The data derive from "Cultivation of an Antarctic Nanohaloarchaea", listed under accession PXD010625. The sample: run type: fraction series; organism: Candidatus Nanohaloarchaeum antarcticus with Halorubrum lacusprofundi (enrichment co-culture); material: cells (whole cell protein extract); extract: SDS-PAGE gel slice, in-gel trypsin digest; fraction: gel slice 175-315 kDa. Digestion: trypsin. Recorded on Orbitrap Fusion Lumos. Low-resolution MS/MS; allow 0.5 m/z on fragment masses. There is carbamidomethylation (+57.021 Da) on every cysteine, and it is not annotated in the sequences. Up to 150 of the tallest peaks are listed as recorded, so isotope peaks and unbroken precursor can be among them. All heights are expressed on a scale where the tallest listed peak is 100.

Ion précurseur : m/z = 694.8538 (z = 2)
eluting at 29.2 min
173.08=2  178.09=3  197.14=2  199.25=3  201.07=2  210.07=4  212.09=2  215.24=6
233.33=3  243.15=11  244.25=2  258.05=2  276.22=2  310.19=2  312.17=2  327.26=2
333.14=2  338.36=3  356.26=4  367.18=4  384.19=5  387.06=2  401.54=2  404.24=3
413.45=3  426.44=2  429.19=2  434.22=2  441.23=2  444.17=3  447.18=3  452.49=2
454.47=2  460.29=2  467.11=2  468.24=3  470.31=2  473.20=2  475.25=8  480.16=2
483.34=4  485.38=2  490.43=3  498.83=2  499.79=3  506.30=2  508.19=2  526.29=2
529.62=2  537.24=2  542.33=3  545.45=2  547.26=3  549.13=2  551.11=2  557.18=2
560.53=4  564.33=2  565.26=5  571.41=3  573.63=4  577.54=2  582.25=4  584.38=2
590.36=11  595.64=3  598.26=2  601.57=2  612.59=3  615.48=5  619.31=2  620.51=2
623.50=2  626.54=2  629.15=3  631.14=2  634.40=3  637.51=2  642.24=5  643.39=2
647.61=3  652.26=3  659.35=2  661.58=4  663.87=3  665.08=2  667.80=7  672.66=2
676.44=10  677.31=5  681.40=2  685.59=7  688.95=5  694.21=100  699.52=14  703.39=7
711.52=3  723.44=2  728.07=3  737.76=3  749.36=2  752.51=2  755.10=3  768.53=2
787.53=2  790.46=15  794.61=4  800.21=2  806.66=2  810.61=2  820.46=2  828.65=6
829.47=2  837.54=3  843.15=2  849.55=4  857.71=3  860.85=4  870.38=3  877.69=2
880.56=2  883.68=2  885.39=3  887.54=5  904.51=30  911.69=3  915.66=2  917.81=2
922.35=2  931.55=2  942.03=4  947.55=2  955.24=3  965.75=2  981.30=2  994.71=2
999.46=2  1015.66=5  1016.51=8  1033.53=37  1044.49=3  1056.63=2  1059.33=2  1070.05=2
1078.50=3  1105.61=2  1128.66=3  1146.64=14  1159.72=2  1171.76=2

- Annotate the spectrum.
  a2 at 215.24 | b2 at 243.15 | y2 at 276.22 | b3 at 356.26 | y4 at 404.24 | y5 at 475.25 | b4 at 485.38 | a5 at 571.41 | b5-NH3 at 582.25 | y6 at 590.36 | y7 at 703.39 | y8 at 790.46 | y9 at 904.51 | y10-NH3 at 1016.51 | y10 at 1033.53 | y11 at 1146.64

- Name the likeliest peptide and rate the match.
  ELIENSLDAGATR [confident]

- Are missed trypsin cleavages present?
  The peptide contains none.